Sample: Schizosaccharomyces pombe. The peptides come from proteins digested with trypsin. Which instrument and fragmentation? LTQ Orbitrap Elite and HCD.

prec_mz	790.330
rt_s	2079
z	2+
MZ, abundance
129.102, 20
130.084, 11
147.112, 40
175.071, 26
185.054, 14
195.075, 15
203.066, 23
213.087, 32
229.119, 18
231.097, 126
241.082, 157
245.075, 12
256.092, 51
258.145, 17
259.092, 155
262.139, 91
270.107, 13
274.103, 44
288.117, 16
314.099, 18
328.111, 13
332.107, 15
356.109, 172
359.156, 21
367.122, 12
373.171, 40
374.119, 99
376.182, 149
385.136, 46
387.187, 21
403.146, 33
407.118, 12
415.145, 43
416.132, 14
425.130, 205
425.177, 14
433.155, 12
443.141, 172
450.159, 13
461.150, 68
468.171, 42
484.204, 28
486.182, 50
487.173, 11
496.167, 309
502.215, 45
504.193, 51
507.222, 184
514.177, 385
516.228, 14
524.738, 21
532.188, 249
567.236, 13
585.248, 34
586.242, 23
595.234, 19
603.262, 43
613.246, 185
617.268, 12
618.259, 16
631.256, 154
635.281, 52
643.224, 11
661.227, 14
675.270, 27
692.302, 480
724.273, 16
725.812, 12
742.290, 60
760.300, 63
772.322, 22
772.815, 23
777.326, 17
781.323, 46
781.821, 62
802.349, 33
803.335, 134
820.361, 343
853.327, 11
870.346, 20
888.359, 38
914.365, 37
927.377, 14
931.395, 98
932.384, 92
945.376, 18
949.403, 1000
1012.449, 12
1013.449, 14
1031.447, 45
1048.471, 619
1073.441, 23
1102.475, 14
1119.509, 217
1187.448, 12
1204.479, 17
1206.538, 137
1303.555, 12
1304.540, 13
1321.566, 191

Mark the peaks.
mz,ion
949.40,y8
1048.47,y9
692.30,y6
514.18,b5-H2O
820.36,y7
532.19,b5
1119.51,y10
1321.57,y12
613.25,b6-H2O
507.22,y4
443.14,b4-H2O
356.11,b3-H2O
241.08,b2-H2O
259.09,b2
631.26,b6
376.18,y3
1206.54,y11
803.34,y7-NH3
231.10,a2
374.12,b3
931.40,y8-H2O
932.38,y8-NH3
262.14,y2
461.15,b4
760.30,b7
781.82,prec-NH3²⁺
742.29,b7-H2O
635.28,y5
504.19,a5
256.09,int DSA-H2O
781.32,prec-H2O²⁺
1031.45,y9-NH3
274.10,int DSA
603.26,a6
147.11,y1
373.17,int DSAV
888.36,b8
403.15,int EDSA
802.35,y7-H2O
675.27,y6-NH3
175.07,int DS-CO
1073.44,b10
203.07,int DS
387.19,int SAVE
359.16,y3-NH3
524.74,y9²⁺
870.35,b8-H2O
129.10,y1-H2O
229.12,int VE
314.10,int EDS-H2O
945.38,b9
1204.48,b11
258.15,int SAV
618.26,y5-NH3
332.11,int EDS
185.05,int DS-H2O
1102.48,y10-NH3
516.23,y9-NH3²⁺
1304.54,y12-NH3
433.16,a4
1187.45,b11-NH3
617.27,y5-H2O
725.81,y13²⁺
245.08,int ED
1303.56,y12-H2O
130.08,y1-NH3

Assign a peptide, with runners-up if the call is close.
EEDSAVEQGQMNDK
How sure: almost certain, 99%

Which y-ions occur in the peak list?
y1, y2, y3, y4, y5, y6, y7, y8, y9, y10, y11, y12 and y13.

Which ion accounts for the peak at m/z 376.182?
m/z 376.182 corresponds to y3, i.e. the last 3 residues (NDK), charge 1+.

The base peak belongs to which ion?
The signal at m/z 949.403 corresponds to y8, namely the last 8 residues (EQGQMNDK), charge 1+.

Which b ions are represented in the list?
b2, b3, b4, b5, b6, b7, b8, b9, b10 and b11.